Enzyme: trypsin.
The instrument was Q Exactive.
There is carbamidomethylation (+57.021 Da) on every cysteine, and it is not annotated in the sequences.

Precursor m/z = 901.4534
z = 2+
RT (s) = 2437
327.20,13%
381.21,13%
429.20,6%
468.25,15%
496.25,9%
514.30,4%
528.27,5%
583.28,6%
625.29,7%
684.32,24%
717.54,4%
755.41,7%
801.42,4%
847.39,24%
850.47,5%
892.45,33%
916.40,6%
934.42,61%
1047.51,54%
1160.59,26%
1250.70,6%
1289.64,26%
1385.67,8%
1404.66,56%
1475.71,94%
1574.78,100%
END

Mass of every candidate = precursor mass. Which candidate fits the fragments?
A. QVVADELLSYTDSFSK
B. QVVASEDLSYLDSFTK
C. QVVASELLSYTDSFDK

Answer: A (QVVADELLSYTDSFSK).

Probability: 99%
Peak annotations:
ion	m/z
b3	327.20
y3	381.21
int(ADEL)	429.20
y4	468.25
b5-NH3	496.25
y5	583.28
b6-NH3	625.29
y6	684.32
b7	755.41
y7	847.39
b8-H2O	850.47
parent-H2O²⁺	892.45
y8-H2O	916.40
y8	934.42
y9	1047.51
y10	1160.59
y11	1289.64
y12	1404.66
y13	1475.71
y14	1574.78